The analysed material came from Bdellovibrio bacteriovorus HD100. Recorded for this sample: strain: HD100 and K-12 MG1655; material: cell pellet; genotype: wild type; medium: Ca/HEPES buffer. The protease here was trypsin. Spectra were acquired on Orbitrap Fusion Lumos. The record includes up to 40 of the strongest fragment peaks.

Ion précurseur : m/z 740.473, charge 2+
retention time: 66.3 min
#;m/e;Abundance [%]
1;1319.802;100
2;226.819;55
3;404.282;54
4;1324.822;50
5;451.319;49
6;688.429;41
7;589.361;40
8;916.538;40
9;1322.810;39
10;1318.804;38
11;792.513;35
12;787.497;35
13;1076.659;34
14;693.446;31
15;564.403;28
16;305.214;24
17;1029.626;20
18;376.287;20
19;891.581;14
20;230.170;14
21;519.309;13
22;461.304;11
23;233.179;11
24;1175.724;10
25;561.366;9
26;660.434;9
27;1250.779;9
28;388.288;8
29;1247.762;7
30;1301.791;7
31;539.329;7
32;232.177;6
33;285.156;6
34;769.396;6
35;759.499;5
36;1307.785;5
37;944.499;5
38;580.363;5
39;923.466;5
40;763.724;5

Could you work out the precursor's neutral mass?
1478.931 Da = 2 × (m/z − 1.00728).

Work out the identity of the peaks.
y1 at 451.319; y2 at 564.403; y3 at 693.446; y4 at 792.513; y5 at 891.581; y7 at 1076.659; b1 at 404.282; b2 at 461.304; b3 at 589.361; b4 at 688.429; b5 at 787.497; b6 at 916.538; b7 at 1029.626; a1 at 376.287; a3 at 561.366; a4 at 660.434; a5 at 759.499; int. GQV at 285.156; tag ion at 305.214

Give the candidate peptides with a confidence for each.
(+304.21)-VGQVVELK(+304.21) (99%)

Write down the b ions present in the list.
b1, b2, b3, b4, b5, b6 and b7.

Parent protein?
Uncharacterized protein (Bd0192, Q6MRA0), residues 112 to 119.